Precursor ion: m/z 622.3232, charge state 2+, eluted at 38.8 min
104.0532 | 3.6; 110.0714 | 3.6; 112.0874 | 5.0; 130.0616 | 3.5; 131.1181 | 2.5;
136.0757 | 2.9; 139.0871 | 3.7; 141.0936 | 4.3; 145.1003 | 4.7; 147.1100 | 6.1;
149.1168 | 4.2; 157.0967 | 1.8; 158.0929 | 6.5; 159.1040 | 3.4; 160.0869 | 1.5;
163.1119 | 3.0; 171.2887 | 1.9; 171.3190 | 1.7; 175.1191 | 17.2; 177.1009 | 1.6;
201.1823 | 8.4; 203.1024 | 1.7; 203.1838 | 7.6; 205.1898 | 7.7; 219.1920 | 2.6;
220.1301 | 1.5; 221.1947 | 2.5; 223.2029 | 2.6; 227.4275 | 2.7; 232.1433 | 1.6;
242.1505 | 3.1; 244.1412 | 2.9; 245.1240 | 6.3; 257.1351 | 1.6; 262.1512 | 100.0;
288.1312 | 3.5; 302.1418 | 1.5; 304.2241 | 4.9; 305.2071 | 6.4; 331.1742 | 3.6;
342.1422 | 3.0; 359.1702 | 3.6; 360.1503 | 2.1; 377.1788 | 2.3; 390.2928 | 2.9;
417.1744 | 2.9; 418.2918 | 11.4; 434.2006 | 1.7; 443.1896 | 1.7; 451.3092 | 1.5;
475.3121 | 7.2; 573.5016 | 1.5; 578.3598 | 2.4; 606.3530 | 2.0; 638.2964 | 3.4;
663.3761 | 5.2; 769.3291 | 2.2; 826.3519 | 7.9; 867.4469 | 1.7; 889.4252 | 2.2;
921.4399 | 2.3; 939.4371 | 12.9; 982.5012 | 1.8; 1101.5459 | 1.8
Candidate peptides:
  [iTRAQ8plex]-LGMGFGN[Deamidated]SR | 99%
Formula: C46[13C]7H86N15[15N]O16S
Mass error: -1.2 ppm
Bond coverage: 8 of 8
Observed mass: 1242.632 Da
Labelled peaks: y(2) (262.1512); y(1) (175.1191); b(1) (418.2918); y(8) (826.3519); b(2) (475.3121); y(1)-NH3 (158.0929); y(2)-NH3 (245.1240); b(4) (663.3761); imm(R-NH3) (112.0874); imm(M) (104.0532); y(3)-H2O (359.1702); y(6) (638.2964); y(4)-NH3 (417.1744); y(2)-H2O (244.1412); a(3) (578.3598); y(3) (377.1788); y(7) (769.3291); y(3)-NH3 (360.1503); b(3) (606.3530); b(7) (982.5012); y(4) (434.2006)

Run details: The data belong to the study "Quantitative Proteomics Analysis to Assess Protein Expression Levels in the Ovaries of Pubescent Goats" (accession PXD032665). The origin of the sample is Capra hircus. For digestion, trypsin was used. The mass spectrometer was Q Exactive HF.